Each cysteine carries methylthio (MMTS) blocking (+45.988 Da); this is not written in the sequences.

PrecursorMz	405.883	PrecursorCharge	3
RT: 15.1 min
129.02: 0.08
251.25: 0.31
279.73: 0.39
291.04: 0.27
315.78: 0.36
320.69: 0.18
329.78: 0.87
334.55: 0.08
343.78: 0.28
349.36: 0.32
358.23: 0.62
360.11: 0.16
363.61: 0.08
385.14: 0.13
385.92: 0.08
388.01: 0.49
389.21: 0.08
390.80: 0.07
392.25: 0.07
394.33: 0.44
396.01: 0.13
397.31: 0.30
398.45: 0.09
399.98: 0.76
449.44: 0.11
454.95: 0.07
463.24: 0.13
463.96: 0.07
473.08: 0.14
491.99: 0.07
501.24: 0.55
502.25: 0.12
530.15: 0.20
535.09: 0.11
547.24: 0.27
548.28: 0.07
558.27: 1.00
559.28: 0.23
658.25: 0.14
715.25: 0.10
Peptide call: KGETGGQGPIGSK
Estimated probability: 99%
Modifications: none
Elemental formula: C50H86N16O19
Theoretical neutral mass: 1214.6255 Da
From protein: COLlagen structural (dpy-14, G5EEB6)
Position in protein: 292-304
Stretches of unproven order: K1-G5, P9-I10, S12-K13
Peaks accounted for:
y(6)	558.27
b(7)^2	329.78
precursor-H2O^3	399.98
b(8)^2	358.23
y(5)	501.24
y(6)^2	279.73
y(5)^2	251.25
y(7)^2	343.78
y(3)	291.04
y(6) isotope	559.28
b(6)	530.15
b(7)-H2O^2	320.69
b(5)	473.08
b(7)	658.25
b(10)^2	463.24
y(5) isotope	502.25
b(12)^2 or y(12)-H2O^2	535.09
b(8)	715.25
y(1)-H2O	129.02
y(7)-H2O^2	334.55
b(11)^2	491.99

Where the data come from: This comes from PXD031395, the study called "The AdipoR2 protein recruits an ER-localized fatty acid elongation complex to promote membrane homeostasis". The study covers Caenorhabditis elegans and Homo sapiens. Recorded for this sample: material: whole worms; genotype: HA::PAQR-2 (endogenous tag); extract: anti-HA immunoprecipitate; method: Orbitrap Fusion, CID ion trap. The protein sample was treated with trypsin for digestion. Which fragmentation method? CID. Expect fragment mass errors of up to 0.5 m/z.